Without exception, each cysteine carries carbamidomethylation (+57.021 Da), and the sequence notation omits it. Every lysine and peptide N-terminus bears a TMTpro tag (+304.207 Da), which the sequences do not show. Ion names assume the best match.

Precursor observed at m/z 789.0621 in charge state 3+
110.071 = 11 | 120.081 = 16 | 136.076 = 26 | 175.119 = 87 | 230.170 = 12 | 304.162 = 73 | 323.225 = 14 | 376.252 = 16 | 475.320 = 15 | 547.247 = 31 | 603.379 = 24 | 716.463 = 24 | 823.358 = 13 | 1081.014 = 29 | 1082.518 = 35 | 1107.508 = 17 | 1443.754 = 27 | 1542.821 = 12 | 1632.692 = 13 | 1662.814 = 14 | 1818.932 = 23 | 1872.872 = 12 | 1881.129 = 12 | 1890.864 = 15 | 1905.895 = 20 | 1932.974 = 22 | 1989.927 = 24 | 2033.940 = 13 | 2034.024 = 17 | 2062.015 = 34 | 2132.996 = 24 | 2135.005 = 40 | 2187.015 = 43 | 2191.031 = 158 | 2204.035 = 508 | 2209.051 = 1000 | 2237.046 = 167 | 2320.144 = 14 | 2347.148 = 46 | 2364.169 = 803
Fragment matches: none made
Peptide matches: no peptide assigned
Neutral mass: 2364.164 Da

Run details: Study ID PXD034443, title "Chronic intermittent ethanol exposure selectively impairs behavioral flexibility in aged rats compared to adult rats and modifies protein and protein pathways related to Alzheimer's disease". The sample analysed here came from Rattus norvegicus. The sample: material: hippocampus; time: young adult (8 weeks old at start); tmt mix: ethanol gavage and water gavage rats; fraction: 23. Digestion protease: trypsin. Mass spectrometer: Q Exactive HF.